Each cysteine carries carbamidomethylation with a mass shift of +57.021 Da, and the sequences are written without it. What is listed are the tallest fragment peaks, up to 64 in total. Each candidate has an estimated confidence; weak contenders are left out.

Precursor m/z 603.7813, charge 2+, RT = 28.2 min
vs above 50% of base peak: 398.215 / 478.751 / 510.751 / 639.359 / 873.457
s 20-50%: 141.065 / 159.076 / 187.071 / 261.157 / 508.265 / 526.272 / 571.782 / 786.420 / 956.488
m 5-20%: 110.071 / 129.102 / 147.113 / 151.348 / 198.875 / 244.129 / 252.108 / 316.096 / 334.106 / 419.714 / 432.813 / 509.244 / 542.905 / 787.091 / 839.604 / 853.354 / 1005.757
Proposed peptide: GEM[+15.9949]SFLQHNK 99%
Modified residues: oxidation on M3
Chemical formula: C51H79N15O17S
Calculated monoisotopic mass: 1205.5499 Da
Precursor mass error: -1.5 ppm
Bond coverage: 8 of 9
Protein match: Vascular endothelial growth factor A, long form (VEGFA, P15692)
Location: 298-307
Taxon: Homo sapiens
Fragment annotation:
* 147.113 = y(1)
* 261.157 = y(2)
* 398.215 = y(3)
* 526.272 = y(4)
* 639.359 = y(5)
* 786.420 = y(6)
* 873.457 = y(7)
* 510.751 = y(8)^2+
* 187.071 = b(2)
* 334.106 = b(3)
* 129.102 = y(1)-H2O
* 244.129 = y(2)-NH3
* 508.265 = y(4)-H2O
* 509.244 = y(4)-NH3
* 956.488 = y(8)-CH4SO
* 478.751 = y(8)-CH4SO^2+
* 316.096 = b(3)-H2O
* 159.076 = a(2)
* 571.782 = p-CH4SO^2+
* 252.108 = HN internal
* 110.071 = H immonium

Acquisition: organism=Homo sapiens. Fragmentation was done with HCD.